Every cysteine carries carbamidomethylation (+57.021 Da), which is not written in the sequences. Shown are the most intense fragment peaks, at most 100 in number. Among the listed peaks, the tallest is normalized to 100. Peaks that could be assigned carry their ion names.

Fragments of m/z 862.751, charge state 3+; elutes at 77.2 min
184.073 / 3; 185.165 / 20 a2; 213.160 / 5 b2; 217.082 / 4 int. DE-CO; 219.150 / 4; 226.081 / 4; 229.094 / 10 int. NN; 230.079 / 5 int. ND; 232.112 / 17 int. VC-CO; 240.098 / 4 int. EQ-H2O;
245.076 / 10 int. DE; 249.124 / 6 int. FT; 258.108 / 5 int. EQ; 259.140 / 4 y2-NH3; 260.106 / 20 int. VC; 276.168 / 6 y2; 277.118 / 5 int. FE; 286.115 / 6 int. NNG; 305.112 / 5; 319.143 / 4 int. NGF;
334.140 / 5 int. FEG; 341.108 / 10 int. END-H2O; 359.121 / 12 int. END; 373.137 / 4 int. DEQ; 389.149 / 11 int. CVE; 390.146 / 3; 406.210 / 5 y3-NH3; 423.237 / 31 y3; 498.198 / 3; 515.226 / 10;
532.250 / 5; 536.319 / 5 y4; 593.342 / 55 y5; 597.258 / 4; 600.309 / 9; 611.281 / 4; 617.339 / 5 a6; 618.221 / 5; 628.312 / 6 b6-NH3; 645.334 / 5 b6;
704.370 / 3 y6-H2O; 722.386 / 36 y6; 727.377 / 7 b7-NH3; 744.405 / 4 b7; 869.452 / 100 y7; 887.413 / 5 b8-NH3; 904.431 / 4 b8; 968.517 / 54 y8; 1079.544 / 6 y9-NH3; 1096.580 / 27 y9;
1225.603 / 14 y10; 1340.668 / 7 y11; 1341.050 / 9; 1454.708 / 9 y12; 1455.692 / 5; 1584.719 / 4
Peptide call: VINNGFVCVENDEQVFEGIFTR (confidence 99%)
Modifications: only the fixed ones
Calculated mass: 2585.2220 Da
Share of listed intensity explained: 88%
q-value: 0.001
Organism: Bacillus subtilis
Measured neutral mass: 2585.231 Da
Cleavage: one end was not made by the enzyme

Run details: Origin (species): Bacillus subtilis subsp. subtilis str. 168. The sample: strain: 168; material: affinity pull-down eluate; extract: SDS-PAGE gel band, in-gel trypsin digest. Proteolytic enzyme: trypsin. Acquired with HCD fragmentation.